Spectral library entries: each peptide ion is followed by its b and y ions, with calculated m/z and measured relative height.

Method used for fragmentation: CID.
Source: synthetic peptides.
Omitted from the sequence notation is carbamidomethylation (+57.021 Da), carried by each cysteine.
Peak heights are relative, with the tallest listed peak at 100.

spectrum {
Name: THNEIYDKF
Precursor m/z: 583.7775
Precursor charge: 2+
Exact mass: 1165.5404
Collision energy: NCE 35
#Peak m/z	RelativeIntensity	Annotation
166.086	2.5	y1
239.114	59.8	b2
286.639	0.1	y4^2
294.181	25.0	y2
298.145	0.3	b5^2
343.181	0.3	y5^2
353.157	9.4	b3
409.208	17.9	y3
437.190	2.1	b7^2
482.199	25.4	b4
501.238	26.1	b8^2
533.254	40.9	y8^2
572.271	28.6	y4
595.283	43.9	b5
685.356	17.8	y5
758.347	48.7	b6
814.398	17.1	y6
873.374	87.4	b7
928.441	100.0	y7
1001.469	17.5	b8
1065.500	0.4	y8
}

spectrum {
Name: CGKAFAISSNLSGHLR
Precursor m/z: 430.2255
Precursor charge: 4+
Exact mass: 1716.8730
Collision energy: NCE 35
#Peak m/z	RelativeIntensity	Annotation
175.119	1.9	y1
190.443	0.3	y5^3
209.099	0.3	b4^2
213.135	0.9	y3^2
218.059	0.4	b2
228.138	1.0	y6^3
241.645	1.0	y4^2
266.152	0.4	y7^3
282.634	1.8	b5^2
285.161	2.7	y5^2
288.203	1.6	y2
295.163	2.7	y8^3
318.152	15.0	b6^2
324.174	7.7	y9^3
341.703	3.6	y6^2
346.154	1.2	b3
361.868	16.1	y10^3
374.694	13.9	b7^2
385.547	2.3	y11^3
398.725	8.3	y7^2
417.191	1.8	b4
418.210	7.0	b8^2
425.262	1.2	y3
434.570	0.3	y12^3
442.241	15.8	y8^2
458.249	0.5	y13^3
461.726	1.0	b9^2
477.566	3.0	b14^3
482.283	5.0	y4
485.757	100.0	y9^2
515.261	2.4	b15^3
518.748	3.8	b10^2
542.299	25.8	y10^2
564.260	4.1	b5
569.315	8.4	y5
575.290	1.1	b11^2
577.817	6.0	y11^2
635.297	24.1	b6
647.316	0.5	b13^2
651.352	0.4	y12^2
682.399	1.9	y6
715.846	0.4	b14^2
748.381	3.3	b7
796.442	0.8	y7
835.413	0.1	b8
883.474	0.1	y8
922.445	0.2	b9
970.506	0.1	y9
1036.488	0.1	b10
}

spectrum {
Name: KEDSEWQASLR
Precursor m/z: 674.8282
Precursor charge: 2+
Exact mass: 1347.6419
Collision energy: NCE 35
#Peak m/z	RelativeIntensity	Annotation
258.145	8.5	b2
288.203	12.8	y2
295.127	0.8	b5^2
373.172	25.4	b3
375.235	19.1	y3
388.167	1.9	b6^2
445.230	3.3	y7^2
446.272	41.5	y4
452.196	1.6	b7^2
460.204	4.5	b4
531.230	2.6	b9^2
546.259	4.4	y9^2
574.331	39.4	y5
589.246	27.0	b5
610.781	16.4	y10^2
760.410	91.6	y6
775.326	13.3	b6
889.453	25.2	y7
903.384	13.4	b7
974.421	9.0	b8
976.485	88.9	y8
1061.453	6.7	b9
1091.512	100.0	y9
1174.537	18.0	b10
1220.554	95.6	y10
}

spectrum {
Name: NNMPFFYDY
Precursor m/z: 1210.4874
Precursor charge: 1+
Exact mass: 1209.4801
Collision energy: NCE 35
#Peak m/z	RelativeIntensity	Annotation
360.134	1.3	b3
457.186	0.5	b4
460.171	0.4	y3
604.255	2.3	b5
607.240	2.9	y4
751.323	11.7	b6
754.308	0.7	y5
851.361	100.0	y6
914.387	20.0	b7
982.401	21.0	y7
1029.413	15.4	b8
1096.444	2.7	y8
}

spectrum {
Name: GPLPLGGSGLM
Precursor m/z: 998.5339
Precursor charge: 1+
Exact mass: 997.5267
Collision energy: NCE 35
#Peak m/z	RelativeIntensity	Annotation
320.164	0.2	y3
365.218	0.7	b4
407.196	0.4	y4
464.217	0.5	y5
478.302	5.1	b5
521.239	3.6	y6
535.324	5.4	b6
592.345	4.1	b7
634.323	0.9	y7
679.377	4.0	b8
731.376	100.0	y8
736.399	7.7	b9
844.460	8.1	y9
849.483	23.1	b10
941.512	1.3	y10
}

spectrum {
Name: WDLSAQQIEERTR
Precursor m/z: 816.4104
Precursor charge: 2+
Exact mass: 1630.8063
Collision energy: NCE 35
#Peak m/z	RelativeIntensity	Annotation
276.167	0.9	y2
302.114	1.4	b2
402.222	0.1	y6^2
415.198	1.7	b3
432.268	2.4	y3
466.251	0.3	y7^2
502.230	0.3	b4
530.281	0.9	y8^2
561.310	6.7	y4
565.799	1.1	y9^2
573.267	0.3	b5
609.315	1.8	y10^2
665.857	100.0	y11^2
678.831	0.2	b11^2
690.353	0.8	y5
701.325	0.8	b6
723.371	2.4	y12^2
729.355	0.6	b12^2
803.437	0.9	y6
829.384	0.5	b7
931.496	0.8	y7
942.468	0.7	b8
1059.554	0.6	y8
1071.510	1.7	b9
1130.591	0.2	y9
1200.553	4.1	b10
1217.623	0.4	y10
1330.707	0.1	y11
1356.654	1.1	b11
1457.702	1.2	b12
}

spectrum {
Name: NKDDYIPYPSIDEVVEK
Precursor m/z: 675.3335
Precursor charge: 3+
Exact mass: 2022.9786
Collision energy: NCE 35
#Peak m/z	RelativeIntensity	Annotation
243.145	0.5	b2
276.155	0.7	y2
302.171	0.1	y5^2
318.635	0.1	b5^2
358.172	0.5	b3
375.177	5.9	b6^2
375.224	5.9	y3
416.227	1.3	y7^2
423.703	25.2	b7^2
473.199	1.1	b4
474.292	1.4	y4
505.235	12.7	b8^2
508.269	64.2	y9^2
553.761	3.2	b9^2
597.277	1.6	b10^2
603.335	1.7	y5
636.262	15.5	b5
638.327	91.4	y11^2
653.819	6.3	b11^2
694.869	9.0	y12^2
711.333	1.1	b12^2
718.362	7.5	y6
749.346	100.0	b6
775.854	0.5	b13^2
776.401	1.2	y13^2
825.388	2.9	b14^2
831.446	2.8	y7
833.914	0.5	y14^2
846.399	0.9	b7
874.923	2.7	b15^2
918.478	4.8	y8
939.444	3.1	b16^2
1009.463	36.0	b8
1015.531	49.0	y9
1106.515	0.2	b9
1178.594	2.6	y10
1193.547	0.6	b10
1275.647	9.7	y11
}

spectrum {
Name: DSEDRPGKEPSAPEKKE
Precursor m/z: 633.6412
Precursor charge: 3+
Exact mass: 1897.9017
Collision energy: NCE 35
#Peak m/z	RelativeIntensity	Annotation
203.066	2.9	b2
276.155	21.2	y2
302.122	0.2	b5^2
315.676	6.1	y5^2
332.109	2.5	b3
351.195	2.1	y6^2
394.711	3.4	y7^2
404.250	30.1	y3
443.207	93.8	b8^2
443.237	93.8	y8^2
447.136	7.0	b4
507.728	52.0	b9^2
507.759	52.0	y9^2
533.293	3.3	y4
556.254	7.7	b10^2
599.770	6.2	b11^2
600.317	7.4	y11^2
603.237	28.3	b5
630.346	0.3	y5
648.843	5.9	y12^2
700.290	1.7	b6
701.383	15.4	y6
726.894	38.8	y13^2
748.337	57.2	b14^2
757.311	5.3	b7
784.407	12.6	y14^2
788.415	17.9	y7
812.384	100.0	b15^2
848.929	22.0	y15^2
876.432	14.9	b16^2
885.406	94.5	b8
885.468	94.5	y8
892.445	1.6	y16^2
1014.449	57.8	b9
1014.510	57.8	y9
1111.501	0.5	b10
1142.605	0.2	y10
1198.533	0.7	b11
1199.627	1.6	y11
1269.571	6.7	b12
1296.679	0.1	y12
1366.623	0.1	b13
1495.666	0.6	b14
}

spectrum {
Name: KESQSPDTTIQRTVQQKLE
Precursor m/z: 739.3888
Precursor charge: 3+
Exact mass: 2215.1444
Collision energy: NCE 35
#Peak m/z	RelativeIntensity	Annotation
237.121	0.1	b4^2
258.145	3.0	b2
259.153	0.9	y4^2
261.145	6.8	y2
323.182	0.3	y5^2
329.164	0.3	b6^2
345.177	2.4	b3
389.239	8.2	y3
423.240	0.5	y7^2
437.201	0.6	b8^2
473.235	1.9	b4
501.291	1.4	y8^2
517.298	4.9	y4
544.267	1.9	b10^2
560.267	5.8	b5
565.320	1.4	y9^2
608.296	1.2	b11^2
621.862	1.8	y10^2
645.357	4.1	y5
657.320	3.9	b6
672.386	7.5	y11^2
686.347	9.8	b12^2
722.910	34.1	y12^2
744.425	0.8	y6
772.347	30.0	b7
780.423	1.9	y13^2
786.405	18.9	b14^2
828.949	43.2	y14^2
845.473	4.4	y7
850.434	54.5	b15^2
872.465	31.2	y15^2
873.395	13.0	b8
914.463	92.0	b16^2
936.495	4.4	y16^2
974.443	6.5	b9
978.511	100.0	b17^2
980.011	78.9	y17^2
1001.574	7.8	y8
1044.532	97.8	y18^2
1087.527	2.8	b10
1129.632	3.9	y9
1215.585	1.3	b11
1242.716	1.2	y10
1343.764	0.8	y11
1371.686	0.1	b12
1444.812	3.2	y12
1472.734	0.2	b13
1559.839	0.1	y13
1571.802	1.9	b14
1656.891	0.4	y14
1699.861	0.6	b15
}

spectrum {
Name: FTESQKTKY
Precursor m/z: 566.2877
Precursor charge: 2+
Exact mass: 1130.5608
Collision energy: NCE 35
#Peak m/z	RelativeIntensity	Annotation
182.081	7.7	y1
249.123	41.3	b2
310.176	19.3	y2
334.192	1.3	y5^2
361.179	2.4	b6^2
378.166	8.5	b3
411.224	22.0	y3
442.230	38.0	y7^2
465.198	7.8	b4
475.751	100.0	b8^2
492.753	50.4	y8^2
539.319	28.0	y4
593.257	11.6	b5
667.377	13.6	y5
721.352	19.3	b6
754.409	61.2	y6
822.399	47.7	b7
883.452	73.6	y7
950.494	19.5	b8
984.500	6.6	y8
}

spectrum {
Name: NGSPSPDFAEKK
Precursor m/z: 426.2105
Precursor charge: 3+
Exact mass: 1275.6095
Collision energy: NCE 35
#Peak m/z	RelativeIntensity	Annotation
138.108	0.3	y2^2
147.113	0.4	y1
172.072	6.2	b2
202.629	0.1	y3^2
238.147	0.4	y4^2
259.104	6.7	b3
275.208	3.4	y2
311.682	11.1	y5^2
356.156	0.1	b4
369.195	1.1	y6^2
404.250	1.0	y3
417.721	2.7	y7^2
443.188	0.2	b5
461.237	2.4	y8^2
475.287	1.3	y4
509.764	100.0	y9^2
540.241	0.2	b6
553.280	14.8	y10^2
565.759	0.7	b11^2
581.791	12.5	y11^2
622.356	1.7	y5
655.268	0.3	b7
737.383	0.1	y6
802.337	0.1	b8
834.436	0.7	y7
873.374	0.1	b9
921.468	0.1	y8
1002.416	0.1	b10
1018.520	0.1	y9
}

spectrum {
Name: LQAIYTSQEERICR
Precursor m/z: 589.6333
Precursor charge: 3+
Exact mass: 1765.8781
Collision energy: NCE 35
#Peak m/z	RelativeIntensity	Annotation
175.119	0.1	y1
224.620	0.1	y3^2
242.150	10.7	b2
302.671	0.3	y4^2
313.187	6.6	b3
335.150	0.1	y2
367.192	0.4	y5^2
426.271	2.7	b4
448.234	0.4	y3
495.743	0.3	y7^2
539.259	2.2	y8^2
604.335	0.2	y4
660.333	0.2	b11^2
671.314	26.3	y10^2
690.382	0.4	b6
727.856	19.2	y11^2
733.377	0.3	y5
763.375	100.0	y12^2
777.414	0.1	b7
796.891	0.1	b13^2
827.404	3.7	y13^2
862.420	0.1	y6
905.473	0.1	b8
1034.515	0.1	b9
1432.743	0.1	b12
}

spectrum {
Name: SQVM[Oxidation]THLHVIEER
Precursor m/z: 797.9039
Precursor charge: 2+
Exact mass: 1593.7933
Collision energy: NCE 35
#Peak m/z	RelativeIntensity	Annotation
304.162	40.8	y2
315.166	7.0	b3
407.200	1.5	b7^2
433.204	22.6	y3
448.253	0.4	y7^2
462.202	5.1	b4
475.729	1.1	b8^2
516.783	2.7	y8^2
525.263	0.9	b9^2
546.288	43.4	y4
563.249	2.1	b5
567.307	8.5	y9^2
581.805	2.9	b10^2
640.824	23.8	y10^2
645.357	33.7	y5
646.327	11.7	b11^2
690.359	33.4	y11^2
700.308	16.9	b6
710.848	3.7	b12^2
754.388	7.0	y12^2
782.416	100.0	y6
813.392	21.9	b7
895.500	55.9	y7
950.451	17.9	b8
1032.558	44.2	y8
1049.520	28.6	b9
1133.606	33.9	y9
1162.604	18.9	b10
1280.642	10.1	y10
1291.646	30.9	b11
1379.710	3.3	y11
1420.689	11.9	b12
}

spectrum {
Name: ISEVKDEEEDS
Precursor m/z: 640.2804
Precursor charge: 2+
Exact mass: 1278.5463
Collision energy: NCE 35
#Peak m/z	RelativeIntensity	Annotation
201.123	7.7	b2
221.077	17.7	y2
279.168	0.1	b5^2
330.166	8.3	b3
336.682	0.3	b6^2
350.119	8.1	y3
401.203	10.7	b7^2
426.167	1.1	y7^2
429.234	30.0	b4
465.724	0.9	b8^2
479.162	13.4	y4
530.246	7.1	b9^2
540.222	5.7	y9^2
557.329	17.6	b5
583.738	4.6	y10^2
587.759	100.0	b10^2
608.205	15.1	y5
672.356	8.2	b6
723.232	25.1	y6
801.399	29.5	b7
851.326	44.8	y7
930.441	33.9	b8
950.395	29.6	y8
1059.484	61.3	b9
1079.438	39.8	y9
1166.469	18.1	y10
1174.511	1.9	b10
}